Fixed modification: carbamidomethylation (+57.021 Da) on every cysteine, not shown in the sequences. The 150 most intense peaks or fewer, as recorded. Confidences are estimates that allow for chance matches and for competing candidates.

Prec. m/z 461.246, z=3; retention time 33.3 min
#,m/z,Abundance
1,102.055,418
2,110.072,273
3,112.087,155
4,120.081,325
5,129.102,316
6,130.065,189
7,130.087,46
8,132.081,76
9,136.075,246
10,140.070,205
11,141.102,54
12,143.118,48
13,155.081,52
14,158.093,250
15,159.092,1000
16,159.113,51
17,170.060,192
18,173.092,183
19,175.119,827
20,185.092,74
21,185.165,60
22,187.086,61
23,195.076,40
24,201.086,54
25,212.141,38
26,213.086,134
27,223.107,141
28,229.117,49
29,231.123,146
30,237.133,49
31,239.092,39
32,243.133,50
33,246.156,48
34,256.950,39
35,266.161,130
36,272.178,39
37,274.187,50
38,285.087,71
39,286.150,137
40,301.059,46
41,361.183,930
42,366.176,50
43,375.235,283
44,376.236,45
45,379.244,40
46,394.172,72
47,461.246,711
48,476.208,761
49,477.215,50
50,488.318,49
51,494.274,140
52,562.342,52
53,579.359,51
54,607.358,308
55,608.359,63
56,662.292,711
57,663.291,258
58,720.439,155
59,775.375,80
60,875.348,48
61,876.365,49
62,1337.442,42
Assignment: KHVEILWDGER, 0.99
Elemental formula: C62H96N18O18
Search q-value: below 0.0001
Stretches of unproven order: K1-H2, V3-E4, G9-E10
Fragment ions: imm E = 102.055, imm H = 110.072, imm R-NH3 = 112.087, y1-NH3 = 158.093, imm W = 159.092, y1 = 175.119, internal-VE = 229.117, internal-HV = 237.133, internal-EI = 243.133, b2 = 266.161, y2-H2O = 286.150, y3 = 361.183, internal-HVE = 366.176, precursor+++ = 461.246, y4 = 476.208, y4 13C = 477.215, b4 = 494.274, a5 = 579.359, b5 = 607.358, b5 13C = 608.359, y5 = 662.292, y5 13C = 663.291, b6 = 720.439, y6 = 775.375

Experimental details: The sample under study is from Microbacterium sp. The sample: strain: HG3. Proteins were subjected to digestion with trypsin. Instrument for these spectra: Q Exactive HF.